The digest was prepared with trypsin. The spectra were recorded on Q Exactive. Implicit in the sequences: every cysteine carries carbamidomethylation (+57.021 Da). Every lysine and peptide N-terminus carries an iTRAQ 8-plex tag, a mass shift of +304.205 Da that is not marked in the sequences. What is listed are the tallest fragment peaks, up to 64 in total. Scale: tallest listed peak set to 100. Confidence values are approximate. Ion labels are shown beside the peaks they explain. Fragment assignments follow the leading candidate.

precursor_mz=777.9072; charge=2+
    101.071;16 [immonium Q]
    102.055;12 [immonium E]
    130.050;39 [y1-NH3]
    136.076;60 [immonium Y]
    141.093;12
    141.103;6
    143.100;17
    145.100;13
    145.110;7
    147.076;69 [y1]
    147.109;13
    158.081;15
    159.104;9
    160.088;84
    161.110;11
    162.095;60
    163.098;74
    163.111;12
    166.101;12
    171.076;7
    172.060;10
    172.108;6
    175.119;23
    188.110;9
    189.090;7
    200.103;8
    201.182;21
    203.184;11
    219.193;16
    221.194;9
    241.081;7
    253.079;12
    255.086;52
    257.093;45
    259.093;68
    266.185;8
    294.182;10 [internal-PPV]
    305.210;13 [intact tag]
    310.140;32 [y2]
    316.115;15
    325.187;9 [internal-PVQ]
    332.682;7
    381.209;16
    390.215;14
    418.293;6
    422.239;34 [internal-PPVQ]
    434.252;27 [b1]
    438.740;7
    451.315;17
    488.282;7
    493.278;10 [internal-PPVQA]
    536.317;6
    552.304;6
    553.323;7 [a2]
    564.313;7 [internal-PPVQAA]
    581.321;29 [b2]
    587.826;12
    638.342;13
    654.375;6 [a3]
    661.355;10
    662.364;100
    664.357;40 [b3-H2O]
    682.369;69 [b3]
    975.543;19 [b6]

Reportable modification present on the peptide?
The answer is no.

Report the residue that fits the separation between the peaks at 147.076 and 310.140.
The residue matching the gap of 163.064 is tyrosine (Y), residue mass 163.063.

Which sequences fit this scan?
EFTPPVQAAYQ (prob. 99%)

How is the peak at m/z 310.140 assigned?
mz=310.140; ion=y2; description=the last 2 residues (YQ), charge 1+